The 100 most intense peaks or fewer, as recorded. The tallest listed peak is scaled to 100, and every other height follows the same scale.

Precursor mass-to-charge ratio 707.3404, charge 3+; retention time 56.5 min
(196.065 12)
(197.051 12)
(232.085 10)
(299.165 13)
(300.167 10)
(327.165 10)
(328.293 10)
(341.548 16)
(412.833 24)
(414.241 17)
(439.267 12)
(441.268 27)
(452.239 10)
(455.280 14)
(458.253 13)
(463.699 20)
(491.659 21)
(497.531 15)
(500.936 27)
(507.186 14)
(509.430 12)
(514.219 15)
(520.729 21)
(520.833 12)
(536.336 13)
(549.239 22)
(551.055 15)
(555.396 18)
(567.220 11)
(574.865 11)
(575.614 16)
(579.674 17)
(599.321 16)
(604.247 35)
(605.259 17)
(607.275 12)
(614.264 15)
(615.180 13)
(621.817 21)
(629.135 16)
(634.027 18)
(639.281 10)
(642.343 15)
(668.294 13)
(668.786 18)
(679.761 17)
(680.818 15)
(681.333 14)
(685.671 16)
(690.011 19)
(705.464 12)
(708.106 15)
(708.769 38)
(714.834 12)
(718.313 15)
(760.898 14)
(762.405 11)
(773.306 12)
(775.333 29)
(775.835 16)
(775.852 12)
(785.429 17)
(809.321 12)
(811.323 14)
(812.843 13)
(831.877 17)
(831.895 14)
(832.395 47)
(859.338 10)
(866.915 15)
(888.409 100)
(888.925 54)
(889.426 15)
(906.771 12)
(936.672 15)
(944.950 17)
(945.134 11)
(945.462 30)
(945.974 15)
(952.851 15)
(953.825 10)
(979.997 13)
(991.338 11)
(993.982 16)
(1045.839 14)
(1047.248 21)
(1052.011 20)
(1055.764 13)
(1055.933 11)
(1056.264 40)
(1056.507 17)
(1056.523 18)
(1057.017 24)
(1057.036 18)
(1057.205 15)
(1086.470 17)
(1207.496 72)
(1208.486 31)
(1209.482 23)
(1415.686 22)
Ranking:
1. (+57.02)-SSILLDVKPWDDETDMAK (confidence 0.35)
Ions assigned:
b3-H2O	327.165
b4	458.253
y10^2	604.247
y11^2	668.294
y13^2	775.333
y13^2 M+1	775.835
b7	785.429
y7	809.321
y14^2	831.895
y15^2	888.409
y16^2	944.950
y10	1207.496

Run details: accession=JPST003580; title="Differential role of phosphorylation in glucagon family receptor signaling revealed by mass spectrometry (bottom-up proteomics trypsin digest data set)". Species sampled: Homo sapiens. Cleaved with trypsin.